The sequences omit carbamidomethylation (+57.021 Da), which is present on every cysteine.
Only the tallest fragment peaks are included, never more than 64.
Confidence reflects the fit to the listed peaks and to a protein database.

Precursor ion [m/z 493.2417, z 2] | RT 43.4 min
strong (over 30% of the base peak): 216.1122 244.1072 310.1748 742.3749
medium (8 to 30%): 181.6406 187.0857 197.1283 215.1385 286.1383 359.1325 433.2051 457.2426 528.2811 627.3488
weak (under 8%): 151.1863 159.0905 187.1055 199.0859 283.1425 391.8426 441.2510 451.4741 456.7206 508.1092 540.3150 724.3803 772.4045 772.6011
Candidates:
1) GWDVAFYK (confident, 99%)
Modifications: none
Chemical formula: C49H64N10O12
Theoretical neutral mass: 984.4705 Da
Precursor error: -1.7 ppm
Intensity explained: 72%
Cleavages seen: 5 of 7
Taxon: Saccharomyces cerevisiae
Neutral mass: 984.469 Da
Peak assignments: 159.0905 (Imm-W) | 216.1122 (a2+) | 244.1072 (b2+) | 286.1383 (int(DVA)) | 310.1748 (y2+) | 359.1325 (b3+) | 433.2051 (int(DVAF)) | 457.2426 (y3+) | 528.2811 (y4+) | 627.3488 (y5+) | 742.3749 (y6+)

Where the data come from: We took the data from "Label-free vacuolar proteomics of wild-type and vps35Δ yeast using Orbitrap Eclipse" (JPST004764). Organism(s): Saccharomyces cerevisiae. The sample: strain: BY4741; material: isolated vacuoles; genotype: wild type; time: stationary phase. The digest was prepared with trypsin. These are HCD spectra acquired on Orbitrap Eclipse.